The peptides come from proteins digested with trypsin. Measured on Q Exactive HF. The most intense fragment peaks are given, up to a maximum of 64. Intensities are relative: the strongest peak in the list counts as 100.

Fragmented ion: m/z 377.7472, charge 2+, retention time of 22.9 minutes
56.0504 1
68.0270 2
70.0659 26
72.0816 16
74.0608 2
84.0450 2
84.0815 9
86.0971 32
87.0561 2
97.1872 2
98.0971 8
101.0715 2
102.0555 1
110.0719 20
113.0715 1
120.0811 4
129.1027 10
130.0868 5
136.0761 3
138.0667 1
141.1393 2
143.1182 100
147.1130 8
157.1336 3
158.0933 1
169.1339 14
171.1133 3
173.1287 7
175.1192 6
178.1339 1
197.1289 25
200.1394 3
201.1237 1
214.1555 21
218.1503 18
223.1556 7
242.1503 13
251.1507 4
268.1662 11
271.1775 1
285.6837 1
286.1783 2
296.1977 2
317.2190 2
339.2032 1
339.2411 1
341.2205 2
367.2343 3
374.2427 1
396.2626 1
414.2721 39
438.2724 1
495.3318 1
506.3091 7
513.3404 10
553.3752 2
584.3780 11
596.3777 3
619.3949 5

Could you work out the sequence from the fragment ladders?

The precursor is at m/z 377.7472, its charge is 2+, and its neutral mass is 753.480 Da.

y ladder, starting at 19.018 for water plus a proton, read from the C-terminus:
y1 147.1130: +128.0952 = K
y2 218.1503: +71.0373 = A
y3 317.2190: +99.0687 = V
y4 414.2721: +97.0531 = P
y5 513.3404: +99.0683 = V
y6 584.3780: +71.0376 = A
Whole peptide (MH+) minus the last y ion: 170.11 = L/I with the terminal +57.02

b series | from N-terminus | start H+ (1.007):
b1 171.1133: +170.1060 = L/I with the terminal +57.02
b2 242.1503: +71.0370 = A
b3 341.2205: +99.0702 = V
b4 438.2724: +97.0519 = P
Remaining mass between the last b ion and MH+ - H2O: 298.20 = an unread stretch

Matched to [+57.0215]-LAVPVAK, 753.475 Da calc. The masses do not tell L from I, so that choice is not read from the ladders.

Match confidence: 0.90
Peak labels: {"immonium P": 70.0659, "immonium V": 72.0816, "immonium K-NH3": 84.0815, "immonium L/I": 86.0971, "y1-H2O": 129.1027, "y1-NH3": 130.0868, "a1": 143.1182, "y1": 147.1130, "internal VP-CO": 169.1339, "b1": 171.1133, "internal VP": 197.1289, "y2-H2O": 200.1394, "y2-NH3": 201.1237, "a2": 214.1555, "y2": 218.1503, "b2": 242.1503, "internal AVP": 268.1662, "internal VPV": 296.1977, "y3": 317.2190, "b3": 341.2205, "internal AVPV": 367.2343, "y4-H2O": 396.2626, "y4": 414.2721, "b4": 438.2724, "y5": 513.3404, "y6": 584.3780}